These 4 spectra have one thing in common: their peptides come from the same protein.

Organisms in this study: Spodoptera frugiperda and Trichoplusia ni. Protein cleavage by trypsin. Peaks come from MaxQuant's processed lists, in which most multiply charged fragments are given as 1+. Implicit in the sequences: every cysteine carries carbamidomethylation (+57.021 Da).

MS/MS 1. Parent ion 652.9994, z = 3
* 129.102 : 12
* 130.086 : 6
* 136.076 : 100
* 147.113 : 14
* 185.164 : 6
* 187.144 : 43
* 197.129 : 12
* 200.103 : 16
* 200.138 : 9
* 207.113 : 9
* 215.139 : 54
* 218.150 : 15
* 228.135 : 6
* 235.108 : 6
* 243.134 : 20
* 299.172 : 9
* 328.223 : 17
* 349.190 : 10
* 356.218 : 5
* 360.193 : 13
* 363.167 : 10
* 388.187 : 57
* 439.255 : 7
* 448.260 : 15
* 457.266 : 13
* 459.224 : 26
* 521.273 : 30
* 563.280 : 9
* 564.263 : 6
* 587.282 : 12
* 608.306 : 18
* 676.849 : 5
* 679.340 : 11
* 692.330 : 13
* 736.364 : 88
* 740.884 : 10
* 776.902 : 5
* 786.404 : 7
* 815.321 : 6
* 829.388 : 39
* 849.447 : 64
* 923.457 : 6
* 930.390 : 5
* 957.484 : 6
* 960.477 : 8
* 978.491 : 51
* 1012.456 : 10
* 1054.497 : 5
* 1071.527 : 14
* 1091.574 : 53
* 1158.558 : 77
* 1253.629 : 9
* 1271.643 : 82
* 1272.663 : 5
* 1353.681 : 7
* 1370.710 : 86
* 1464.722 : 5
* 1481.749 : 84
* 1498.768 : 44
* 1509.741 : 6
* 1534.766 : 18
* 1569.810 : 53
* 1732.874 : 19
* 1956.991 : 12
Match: [Gln->pyro-Glu]-QLYAQVISNKHEDVMAK
ID confidence: 0.99
Explained peaks:
- y1-H2O, 129.102
- y1-NH3, 130.086
- imm(Y), 136.076
- y1, 147.113
- a2, 197.129
- int. AQ, 200.103
- y2-H2O, 200.138
- b2-H2O, 207.113
- y2, 218.150
- int. QV, 228.135
- int. YA, 235.108
- int. AQV, 299.172
- y3, 349.190
- a3, 360.193
- int. YAQ, 363.167
- b3, 388.187
- y4, 448.260
- b4, 459.224
- b5, 587.282
- y12-H2O²⁺, 676.849
- y6, 692.330
- y13-H2O²⁺, 740.884
- y7, 829.388
- y8, 957.484
- y9-NH3, 1054.497
- y9, 1071.527
- y10, 1158.558
- y11-H2O, 1253.629
- y11, 1271.643
- y12-NH3, 1353.681
- y12, 1370.710
- y13-NH3, 1481.749
- y13, 1498.768
- b13, 1509.741
- y14, 1569.810
- y15, 1732.874
- parent, 1956.991

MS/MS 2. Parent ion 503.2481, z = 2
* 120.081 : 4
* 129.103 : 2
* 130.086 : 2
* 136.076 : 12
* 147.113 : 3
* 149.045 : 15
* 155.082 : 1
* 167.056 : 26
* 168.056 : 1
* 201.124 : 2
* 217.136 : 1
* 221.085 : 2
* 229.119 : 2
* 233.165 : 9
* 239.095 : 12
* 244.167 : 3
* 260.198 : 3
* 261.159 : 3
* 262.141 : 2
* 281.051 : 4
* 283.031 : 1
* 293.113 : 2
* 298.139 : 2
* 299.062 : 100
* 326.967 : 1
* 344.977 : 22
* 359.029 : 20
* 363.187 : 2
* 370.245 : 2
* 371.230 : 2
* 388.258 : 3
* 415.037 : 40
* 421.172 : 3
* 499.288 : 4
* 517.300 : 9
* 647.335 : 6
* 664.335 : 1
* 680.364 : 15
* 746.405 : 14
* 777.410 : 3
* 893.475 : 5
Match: [Gln->pyro-Glu]-QDVYEQLK
ID confidence: 0.99
Explained peaks:
- y1-H2O, 129.103
- y1-NH3, 130.086
- imm(Y), 136.076
- y1, 147.113
- y2, 260.198
- a3, 298.139
- y3-H2O, 370.245
- y3-NH3, 371.230
- y3, 388.258
- y4-H2O, 499.288
- y4, 517.300
- y5, 680.364

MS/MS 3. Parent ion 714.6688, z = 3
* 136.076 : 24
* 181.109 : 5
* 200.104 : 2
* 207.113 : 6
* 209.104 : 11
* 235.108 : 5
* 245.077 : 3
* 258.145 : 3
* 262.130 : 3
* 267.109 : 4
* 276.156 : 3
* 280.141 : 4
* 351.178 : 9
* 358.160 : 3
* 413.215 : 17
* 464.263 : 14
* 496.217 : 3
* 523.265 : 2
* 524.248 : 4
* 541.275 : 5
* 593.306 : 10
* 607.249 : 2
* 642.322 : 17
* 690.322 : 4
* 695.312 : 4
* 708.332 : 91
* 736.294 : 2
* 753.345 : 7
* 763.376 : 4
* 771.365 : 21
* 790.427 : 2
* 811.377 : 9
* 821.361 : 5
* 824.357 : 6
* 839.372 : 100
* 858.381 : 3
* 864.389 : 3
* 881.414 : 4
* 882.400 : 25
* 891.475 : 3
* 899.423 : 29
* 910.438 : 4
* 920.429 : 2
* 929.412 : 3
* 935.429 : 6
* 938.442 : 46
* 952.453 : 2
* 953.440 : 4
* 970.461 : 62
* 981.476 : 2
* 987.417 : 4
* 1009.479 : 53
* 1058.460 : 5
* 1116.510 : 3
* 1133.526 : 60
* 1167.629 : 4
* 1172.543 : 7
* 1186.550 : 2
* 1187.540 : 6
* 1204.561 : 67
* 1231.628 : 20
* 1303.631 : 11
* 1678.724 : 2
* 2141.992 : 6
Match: HAAAIEDMVAYAQETQHEK
ID confidence: 0.99
Explained peaks:
- imm(Y), 136.076
- a2, 181.109
- int. AQ, 200.104
- y3²⁺, 207.113
- b2, 209.104
- int. AY, 235.108
- int. ED, 245.077
- y2-H2O, 258.145
- b3-H2O, 262.130
- int. HE, 267.109
- y2, 276.156
- b3, 280.141
- b4, 351.178
- int. IED, 358.160
- y3, 413.215
- b5, 464.263
- int. ETQH, 496.217
- y4-H2O, 523.265
- y4-NH3, 524.248
- y4, 541.275
- b6, 593.306
- y5, 642.322
- b7-H2O, 690.322
- b7, 708.332
- y6, 771.365
- a8, 811.377
- b8-H2O, 821.361
- b8, 839.372
- y7-H2O, 881.414
- y7-NH3, 882.400
- y7, 899.423
- b9-H2O, 920.429
- b9, 938.442
- y8-H2O, 952.453
- y8-NH3, 953.440
- y8, 970.461
- b10, 1009.479
- y9, 1133.526
- b11, 1172.543
- y10-H2O, 1186.550
- y10-NH3, 1187.540
- y10, 1204.561
- y11, 1303.631
- parent, 2141.992

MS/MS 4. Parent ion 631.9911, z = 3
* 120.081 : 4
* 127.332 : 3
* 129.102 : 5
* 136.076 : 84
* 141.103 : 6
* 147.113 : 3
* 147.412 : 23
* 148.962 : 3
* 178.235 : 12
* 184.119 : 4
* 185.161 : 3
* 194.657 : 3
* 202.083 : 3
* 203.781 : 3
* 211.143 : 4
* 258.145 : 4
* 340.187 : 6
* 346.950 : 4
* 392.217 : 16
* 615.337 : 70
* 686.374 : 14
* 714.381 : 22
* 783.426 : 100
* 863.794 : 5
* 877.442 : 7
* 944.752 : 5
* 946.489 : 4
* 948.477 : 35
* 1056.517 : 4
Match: SNSKPSLYAYPAPLEEK
ID confidence: 0.99
Explained peaks:
- y1-H2O, 129.102
- imm(Y), 136.076
- y1, 147.113
- b2, 202.083
- int. PL, 211.143
- y2-H2O, 258.145
- int. PLE, 340.187
- y7²⁺, 392.217
- y5, 615.337
- y6, 686.374
- b7, 714.381
- y7, 783.426
- b8, 877.442
- y8, 946.489
- b9, 948.477

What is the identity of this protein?
26S proteasome non-ATPase regulatory subunit 1 (LOC118267453, A0A2H1W0Q6, Spodoptera frugiperda).

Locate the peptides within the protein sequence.
QDVYEQLK (494-501), HAAAIEDMVAYAQETQHEK (528-546), QLYAQVISNKHEDVMAK (715-731), SNSKPSLYAYPAPLEEK (808-824).

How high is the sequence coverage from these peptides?
In residues: 61 of 1001, or 6%.